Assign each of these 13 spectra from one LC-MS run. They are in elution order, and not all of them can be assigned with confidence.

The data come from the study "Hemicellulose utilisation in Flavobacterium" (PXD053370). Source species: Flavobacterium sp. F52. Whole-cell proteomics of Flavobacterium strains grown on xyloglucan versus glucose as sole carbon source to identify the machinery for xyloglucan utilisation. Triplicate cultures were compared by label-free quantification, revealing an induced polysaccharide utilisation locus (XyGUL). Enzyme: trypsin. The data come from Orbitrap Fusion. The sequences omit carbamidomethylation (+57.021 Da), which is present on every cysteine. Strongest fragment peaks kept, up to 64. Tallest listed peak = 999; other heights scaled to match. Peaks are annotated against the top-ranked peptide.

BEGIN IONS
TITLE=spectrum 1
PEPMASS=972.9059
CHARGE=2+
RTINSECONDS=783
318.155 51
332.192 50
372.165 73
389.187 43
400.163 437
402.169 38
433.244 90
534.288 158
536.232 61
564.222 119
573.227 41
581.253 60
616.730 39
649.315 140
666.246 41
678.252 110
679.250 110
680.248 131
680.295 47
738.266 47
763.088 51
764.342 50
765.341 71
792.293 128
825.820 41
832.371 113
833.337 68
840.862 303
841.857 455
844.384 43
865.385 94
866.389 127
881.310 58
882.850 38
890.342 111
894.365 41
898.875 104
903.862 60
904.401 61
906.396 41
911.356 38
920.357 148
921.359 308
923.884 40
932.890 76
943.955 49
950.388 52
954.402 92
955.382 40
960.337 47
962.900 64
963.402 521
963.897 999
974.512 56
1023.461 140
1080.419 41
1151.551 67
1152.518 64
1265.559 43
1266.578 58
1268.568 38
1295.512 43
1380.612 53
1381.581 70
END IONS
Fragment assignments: no ion series assigned
Rank 1: unknown
Precursor neutral mass: 1943.797 Da
Seems to contain ions of: FDHYDNQGTTDDTTGQK (2+), giving y(3) 332.192, b(3) 400.163, y(4) 433.244, y(5) 534.288, y(6) 649.315, b(5) 678.252, y(7) 764.342, b(6) 792.293, y(8) 865.385, b(7) 920.357, y(10) 1023.461, y(12) 1265.559

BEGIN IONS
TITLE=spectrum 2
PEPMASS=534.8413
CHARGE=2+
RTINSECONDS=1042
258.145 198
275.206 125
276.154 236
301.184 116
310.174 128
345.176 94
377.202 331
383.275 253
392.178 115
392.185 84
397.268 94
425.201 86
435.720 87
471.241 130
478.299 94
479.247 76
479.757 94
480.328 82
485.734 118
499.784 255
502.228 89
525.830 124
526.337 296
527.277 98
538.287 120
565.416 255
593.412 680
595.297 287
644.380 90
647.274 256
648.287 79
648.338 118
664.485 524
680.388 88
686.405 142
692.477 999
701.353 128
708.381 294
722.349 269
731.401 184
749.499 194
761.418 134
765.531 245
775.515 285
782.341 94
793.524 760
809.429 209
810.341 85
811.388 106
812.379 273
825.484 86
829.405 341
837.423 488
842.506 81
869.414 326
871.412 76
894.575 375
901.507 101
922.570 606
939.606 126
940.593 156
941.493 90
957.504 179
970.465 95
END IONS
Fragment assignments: no ion series assigned
Rank 1: no reliable match
Precursor neutral mass: 1067.668 Da

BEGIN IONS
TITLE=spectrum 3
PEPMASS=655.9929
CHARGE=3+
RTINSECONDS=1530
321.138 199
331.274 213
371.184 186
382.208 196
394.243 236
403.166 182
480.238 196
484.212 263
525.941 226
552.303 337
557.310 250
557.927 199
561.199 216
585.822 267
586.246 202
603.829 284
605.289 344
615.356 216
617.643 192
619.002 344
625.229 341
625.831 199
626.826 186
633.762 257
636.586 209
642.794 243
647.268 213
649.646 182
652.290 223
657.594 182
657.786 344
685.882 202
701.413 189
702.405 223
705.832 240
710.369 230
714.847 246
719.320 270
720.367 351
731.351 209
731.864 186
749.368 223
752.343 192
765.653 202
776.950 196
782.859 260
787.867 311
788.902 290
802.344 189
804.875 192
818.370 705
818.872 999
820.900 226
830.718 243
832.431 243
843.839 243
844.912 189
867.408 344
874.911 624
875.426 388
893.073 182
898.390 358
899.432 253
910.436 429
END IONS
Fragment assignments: no ion series assigned
Rank 1: not identified
Precursor neutral mass: 1964.957 Da

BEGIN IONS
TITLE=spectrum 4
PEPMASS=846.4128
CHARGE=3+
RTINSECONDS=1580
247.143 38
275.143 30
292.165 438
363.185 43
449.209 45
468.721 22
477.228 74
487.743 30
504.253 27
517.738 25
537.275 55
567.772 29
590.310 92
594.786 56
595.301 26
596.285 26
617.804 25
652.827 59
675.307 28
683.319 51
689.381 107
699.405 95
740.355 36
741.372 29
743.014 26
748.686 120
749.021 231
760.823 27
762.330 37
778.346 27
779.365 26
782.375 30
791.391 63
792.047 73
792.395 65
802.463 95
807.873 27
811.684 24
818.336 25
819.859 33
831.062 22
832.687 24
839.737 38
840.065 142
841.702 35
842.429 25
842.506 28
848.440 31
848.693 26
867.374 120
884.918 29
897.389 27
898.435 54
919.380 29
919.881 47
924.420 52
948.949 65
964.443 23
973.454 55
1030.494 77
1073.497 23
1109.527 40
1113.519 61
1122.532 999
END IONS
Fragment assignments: no ion series assigned
Rank 1: unknown
Precursor neutral mass: 2536.217 Da

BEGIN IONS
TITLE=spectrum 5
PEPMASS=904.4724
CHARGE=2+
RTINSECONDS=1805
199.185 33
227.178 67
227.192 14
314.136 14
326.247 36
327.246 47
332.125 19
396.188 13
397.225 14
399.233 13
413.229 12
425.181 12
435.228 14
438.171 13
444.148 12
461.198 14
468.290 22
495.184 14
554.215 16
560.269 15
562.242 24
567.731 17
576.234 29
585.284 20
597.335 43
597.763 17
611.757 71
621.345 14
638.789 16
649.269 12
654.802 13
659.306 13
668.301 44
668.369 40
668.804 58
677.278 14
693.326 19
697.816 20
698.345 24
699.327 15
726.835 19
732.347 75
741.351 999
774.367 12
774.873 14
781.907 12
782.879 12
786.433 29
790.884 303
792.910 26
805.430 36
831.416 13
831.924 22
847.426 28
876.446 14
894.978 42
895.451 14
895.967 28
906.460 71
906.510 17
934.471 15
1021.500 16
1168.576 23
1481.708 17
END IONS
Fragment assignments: no ion series assigned
Rank 1: no reliable match
Precursor neutral mass: 1806.930 Da
Seems to contain ions of: ILVPTDFSEHAEHALK (2+), giving y(4) 468.290, y(5) 597.335, y(6) 668.369, y(7) 805.430, y(8) 934.471, y(9) 1021.500, y(10) 1168.576, y(13) 1481.708

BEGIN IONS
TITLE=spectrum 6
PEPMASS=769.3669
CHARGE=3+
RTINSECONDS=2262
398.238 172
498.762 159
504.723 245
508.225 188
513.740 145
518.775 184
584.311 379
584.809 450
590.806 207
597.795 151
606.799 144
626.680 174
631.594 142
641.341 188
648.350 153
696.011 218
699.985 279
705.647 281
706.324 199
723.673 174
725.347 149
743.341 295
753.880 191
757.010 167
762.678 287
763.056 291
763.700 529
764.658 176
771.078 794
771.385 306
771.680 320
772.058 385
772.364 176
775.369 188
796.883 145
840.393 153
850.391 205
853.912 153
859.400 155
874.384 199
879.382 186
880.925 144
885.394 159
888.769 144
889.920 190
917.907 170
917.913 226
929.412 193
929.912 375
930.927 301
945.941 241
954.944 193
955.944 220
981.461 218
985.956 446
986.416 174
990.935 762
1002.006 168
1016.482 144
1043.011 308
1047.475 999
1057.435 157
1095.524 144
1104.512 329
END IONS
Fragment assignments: no ion series assigned
Rank 1: no confident match
Precursor neutral mass: 2305.079 Da

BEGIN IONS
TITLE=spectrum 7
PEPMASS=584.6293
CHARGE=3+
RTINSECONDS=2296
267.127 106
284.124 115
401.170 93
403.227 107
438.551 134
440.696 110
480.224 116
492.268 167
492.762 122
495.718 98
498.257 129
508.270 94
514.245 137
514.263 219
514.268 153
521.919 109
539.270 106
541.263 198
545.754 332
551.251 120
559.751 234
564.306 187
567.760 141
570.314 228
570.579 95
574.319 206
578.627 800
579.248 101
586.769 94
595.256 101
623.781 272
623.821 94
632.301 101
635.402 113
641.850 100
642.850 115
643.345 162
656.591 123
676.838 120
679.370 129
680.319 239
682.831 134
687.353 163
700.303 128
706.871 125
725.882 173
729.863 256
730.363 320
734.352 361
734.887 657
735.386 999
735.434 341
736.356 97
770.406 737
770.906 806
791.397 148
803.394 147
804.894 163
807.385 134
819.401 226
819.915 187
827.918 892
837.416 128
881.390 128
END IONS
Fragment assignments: no ion series assigned
Rank 1: unassigned
Precursor neutral mass: 1750.866 Da

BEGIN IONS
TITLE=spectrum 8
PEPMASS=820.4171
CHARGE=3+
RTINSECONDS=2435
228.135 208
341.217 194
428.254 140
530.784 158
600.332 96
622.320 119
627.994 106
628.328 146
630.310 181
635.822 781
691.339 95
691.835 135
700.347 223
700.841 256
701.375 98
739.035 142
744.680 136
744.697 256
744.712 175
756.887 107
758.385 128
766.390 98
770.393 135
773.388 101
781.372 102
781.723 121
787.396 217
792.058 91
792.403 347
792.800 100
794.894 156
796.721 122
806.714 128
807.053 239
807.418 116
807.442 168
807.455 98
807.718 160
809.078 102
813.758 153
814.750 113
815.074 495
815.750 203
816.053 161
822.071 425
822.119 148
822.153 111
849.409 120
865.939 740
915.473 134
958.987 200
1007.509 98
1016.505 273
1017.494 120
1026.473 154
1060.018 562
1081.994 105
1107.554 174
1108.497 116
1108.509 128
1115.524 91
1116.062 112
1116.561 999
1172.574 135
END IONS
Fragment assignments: no ion series assigned
Rank 1: unidentified
Precursor neutral mass: 2458.229 Da

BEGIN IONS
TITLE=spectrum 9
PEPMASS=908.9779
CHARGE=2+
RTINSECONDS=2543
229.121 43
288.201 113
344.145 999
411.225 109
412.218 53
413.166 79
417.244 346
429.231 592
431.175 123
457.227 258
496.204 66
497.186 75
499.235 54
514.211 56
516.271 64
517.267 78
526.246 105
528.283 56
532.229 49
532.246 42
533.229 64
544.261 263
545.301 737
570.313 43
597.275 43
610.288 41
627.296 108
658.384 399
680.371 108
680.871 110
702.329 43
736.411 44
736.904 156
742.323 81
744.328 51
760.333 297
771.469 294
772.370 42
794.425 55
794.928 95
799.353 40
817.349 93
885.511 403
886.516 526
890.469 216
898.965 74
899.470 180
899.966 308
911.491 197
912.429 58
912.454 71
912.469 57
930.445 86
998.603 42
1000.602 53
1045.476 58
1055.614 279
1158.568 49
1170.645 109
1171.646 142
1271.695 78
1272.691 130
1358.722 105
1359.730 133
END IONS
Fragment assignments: no ion series assigned
Rank 1: none found
Precursor neutral mass: 1815.941 Da
Seems to contain ions of: LDDISTDGLNLIQEIR (2+), giving y(2) 288.201, b(3) 344.145, y(3) 417.244, b(4) 457.227, b(5) 544.261, y(4) 545.301, y(5) 658.384, b(7) 760.333, y(6) 771.469, y(7) 885.511, b(9) 930.445, y(8) 998.603, y(9) 1055.614, y(10) 1170.645, y(11) 1271.695, y(12) 1358.722

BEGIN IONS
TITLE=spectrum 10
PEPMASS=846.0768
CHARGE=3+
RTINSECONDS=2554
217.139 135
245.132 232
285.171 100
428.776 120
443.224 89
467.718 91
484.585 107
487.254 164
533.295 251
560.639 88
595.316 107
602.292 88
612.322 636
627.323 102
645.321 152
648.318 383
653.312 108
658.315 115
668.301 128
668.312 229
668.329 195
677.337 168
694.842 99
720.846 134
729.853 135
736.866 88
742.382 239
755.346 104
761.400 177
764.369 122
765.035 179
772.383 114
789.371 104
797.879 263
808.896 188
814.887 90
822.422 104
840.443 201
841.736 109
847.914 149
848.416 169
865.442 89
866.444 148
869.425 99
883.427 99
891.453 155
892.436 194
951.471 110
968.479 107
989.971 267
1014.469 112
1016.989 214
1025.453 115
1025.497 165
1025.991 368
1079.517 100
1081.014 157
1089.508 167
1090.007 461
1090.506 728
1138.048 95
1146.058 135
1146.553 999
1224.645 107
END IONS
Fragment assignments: no ion series assigned
Rank 1: not identified
Precursor neutral mass: 2535.209 Da

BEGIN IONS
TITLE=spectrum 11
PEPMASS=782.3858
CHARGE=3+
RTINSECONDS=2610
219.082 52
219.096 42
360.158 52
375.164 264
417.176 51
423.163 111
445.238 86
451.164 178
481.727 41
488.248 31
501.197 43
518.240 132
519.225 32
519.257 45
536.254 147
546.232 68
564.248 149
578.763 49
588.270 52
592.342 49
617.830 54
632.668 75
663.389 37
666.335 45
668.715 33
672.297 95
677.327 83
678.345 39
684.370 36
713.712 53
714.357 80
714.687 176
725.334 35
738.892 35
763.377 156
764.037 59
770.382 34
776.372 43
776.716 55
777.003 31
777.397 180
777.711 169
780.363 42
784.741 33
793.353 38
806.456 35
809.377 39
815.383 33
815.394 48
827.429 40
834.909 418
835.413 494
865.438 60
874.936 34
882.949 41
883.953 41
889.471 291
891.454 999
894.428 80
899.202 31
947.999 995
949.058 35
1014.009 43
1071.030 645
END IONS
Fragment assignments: no ion series assigned
Rank 1: no reliable match
Precursor neutral mass: 2344.136 Da

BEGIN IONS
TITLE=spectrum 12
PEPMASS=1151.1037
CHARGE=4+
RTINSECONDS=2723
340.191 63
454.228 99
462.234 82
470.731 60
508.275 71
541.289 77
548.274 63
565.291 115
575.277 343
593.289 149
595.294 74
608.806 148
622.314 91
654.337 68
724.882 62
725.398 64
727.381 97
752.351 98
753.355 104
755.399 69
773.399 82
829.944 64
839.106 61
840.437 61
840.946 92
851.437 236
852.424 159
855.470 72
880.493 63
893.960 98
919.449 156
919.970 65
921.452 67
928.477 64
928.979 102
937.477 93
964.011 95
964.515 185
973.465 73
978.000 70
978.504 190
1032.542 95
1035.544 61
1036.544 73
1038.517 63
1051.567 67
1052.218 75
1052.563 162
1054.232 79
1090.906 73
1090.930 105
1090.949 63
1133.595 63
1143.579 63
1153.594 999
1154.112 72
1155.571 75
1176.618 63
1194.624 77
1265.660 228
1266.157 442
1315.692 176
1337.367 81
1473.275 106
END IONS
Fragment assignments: no ion series assigned
Rank 1: no confident match
Precursor neutral mass: 4600.386 Da

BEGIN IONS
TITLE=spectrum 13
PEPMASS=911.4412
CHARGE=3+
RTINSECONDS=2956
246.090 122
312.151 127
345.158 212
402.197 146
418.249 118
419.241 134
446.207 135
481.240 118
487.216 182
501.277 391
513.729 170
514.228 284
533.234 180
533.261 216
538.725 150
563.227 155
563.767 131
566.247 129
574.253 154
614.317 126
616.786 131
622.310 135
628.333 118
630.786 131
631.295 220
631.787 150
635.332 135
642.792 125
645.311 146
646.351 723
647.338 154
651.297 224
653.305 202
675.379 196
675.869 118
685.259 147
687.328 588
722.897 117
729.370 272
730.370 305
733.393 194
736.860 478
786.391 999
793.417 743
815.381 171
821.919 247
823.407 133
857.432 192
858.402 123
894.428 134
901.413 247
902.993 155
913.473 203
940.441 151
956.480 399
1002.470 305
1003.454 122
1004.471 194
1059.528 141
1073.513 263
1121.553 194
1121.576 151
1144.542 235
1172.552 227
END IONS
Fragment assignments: no ion series assigned
Rank 1: unidentified
Precursor neutral mass: 2731.302 Da
Seems to contain ions of: TSVNSYYASASLGFLDTYFIDATAR (3+), giving b(4) 402.197, y(6) 646.351, y(7) 793.417, y(8) 956.480, y(10) 1172.552